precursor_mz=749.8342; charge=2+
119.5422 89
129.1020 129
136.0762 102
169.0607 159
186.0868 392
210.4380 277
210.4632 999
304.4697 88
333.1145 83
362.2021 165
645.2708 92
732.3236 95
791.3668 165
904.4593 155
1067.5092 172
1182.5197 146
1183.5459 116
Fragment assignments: 129.1020 y1-H2O, 136.0762 immonium Y, 169.0607 b2-NH3, 186.0868 b2, 362.2021 y3, 791.3668 y6, 904.4593 y7, 1067.5092 y8
Sequence: ANMDYINEWNTK
How sure: 99%
Modified residues: none
Calculated monoisotopic mass: 1497.6558 Da
Precursor mass error: -1.3 ppm
Explained intensity: 42%
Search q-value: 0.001
Protein: Cysteine proteinase 6 (cprF, Q94503)
Protein positions: 55-66
Order not shown by the fragments: A1-N2, M3-D4, N7-W9, N10-K12

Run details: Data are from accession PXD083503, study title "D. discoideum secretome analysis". Origin (species): Dictyostelium discoideum. The proteins had been digested by trypsin. Measured on Q Exactive.